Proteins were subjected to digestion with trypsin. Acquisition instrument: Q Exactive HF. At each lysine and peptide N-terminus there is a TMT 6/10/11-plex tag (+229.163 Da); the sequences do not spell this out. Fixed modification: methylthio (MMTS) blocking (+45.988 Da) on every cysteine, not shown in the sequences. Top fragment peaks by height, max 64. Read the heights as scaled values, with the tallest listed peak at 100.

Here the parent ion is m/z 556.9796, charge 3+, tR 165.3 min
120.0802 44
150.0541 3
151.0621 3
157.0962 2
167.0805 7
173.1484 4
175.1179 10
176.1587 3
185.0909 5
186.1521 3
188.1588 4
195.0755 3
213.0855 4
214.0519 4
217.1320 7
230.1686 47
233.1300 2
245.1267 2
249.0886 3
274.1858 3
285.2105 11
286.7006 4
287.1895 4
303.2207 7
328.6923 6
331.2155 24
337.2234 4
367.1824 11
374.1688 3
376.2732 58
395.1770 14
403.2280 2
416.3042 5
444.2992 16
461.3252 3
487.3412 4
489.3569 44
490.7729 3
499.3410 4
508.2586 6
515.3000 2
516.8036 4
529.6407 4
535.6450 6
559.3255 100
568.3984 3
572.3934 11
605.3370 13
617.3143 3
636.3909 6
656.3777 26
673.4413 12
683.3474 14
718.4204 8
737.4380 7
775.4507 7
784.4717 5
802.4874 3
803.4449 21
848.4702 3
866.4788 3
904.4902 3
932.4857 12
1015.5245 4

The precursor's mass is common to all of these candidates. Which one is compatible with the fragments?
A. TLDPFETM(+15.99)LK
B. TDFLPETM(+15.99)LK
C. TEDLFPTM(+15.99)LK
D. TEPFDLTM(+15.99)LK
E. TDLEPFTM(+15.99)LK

Candidate A: TLDPFETM(+15.99)LK. Match counts for b and y ions: 11 for A, 8 for B, 7 for C, 7 for D and 7 for E.

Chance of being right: 99%
Interpreted peaks: 376.2732 (y1), 489.3569 (y2), 636.3909 (y3), 737.4380 (y4), 866.4788 (y5), 331.2155 (b1), 444.2992 (b2), 559.3255 (b3), 656.3777 (b4), 803.4449 (b5), 932.4857 (b6), 572.3934 (y3-CH4SO), 673.4413 (y4-CH4SO), 802.4874 (y5-CH4SO), 848.4702 (y5-H2O), 1015.5245 (b7-H2O), 303.2207 (a1), 416.3042 (a2), 775.4507 (a5), 904.4902 (a6), 535.6450 (parent-CH4SO+++), 185.0909 (internal DP-CO), 213.0855 (internal DP), 217.1320 (internal PF-CO), 245.1267 (internal PF), 249.0886 (internal TM(+15.99)), 374.1688 (internal PFE), 120.0802 (immonium F), 230.1686 (tag ion)